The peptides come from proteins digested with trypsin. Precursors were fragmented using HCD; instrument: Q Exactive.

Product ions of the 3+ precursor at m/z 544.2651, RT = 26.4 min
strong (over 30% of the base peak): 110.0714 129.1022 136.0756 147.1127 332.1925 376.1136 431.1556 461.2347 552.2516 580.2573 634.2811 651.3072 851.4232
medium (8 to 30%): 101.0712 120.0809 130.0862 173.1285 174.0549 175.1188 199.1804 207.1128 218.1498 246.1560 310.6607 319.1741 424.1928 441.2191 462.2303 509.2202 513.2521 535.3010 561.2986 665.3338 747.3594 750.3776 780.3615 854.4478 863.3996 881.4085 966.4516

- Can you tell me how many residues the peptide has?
  14 residues.

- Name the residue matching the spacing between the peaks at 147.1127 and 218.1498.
  The spacing of 71.0371 matches alanine (A), whose residue mass is 71.0371.

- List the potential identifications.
  - ASHQQLDTVW(kyn)ENAK 0.90

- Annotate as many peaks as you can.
  101.0712 imm(Q), 110.0714 imm(H), 129.1022 y_1-H2O, 130.0862 y_1-NH3, 147.1127 y_1, 218.1498 y_2, 332.1925 y_3, 424.1928 b_4, 461.2347 y_4, 552.2516 b_5, 634.2811 y_5-NH3, 651.3072 y_5, 665.3338 b_6, 750.3776 y_6, 780.3615 b_7, 851.4232 y_7, 863.3996 b_8-H2O, 881.4085 b_8, 966.4516 y_8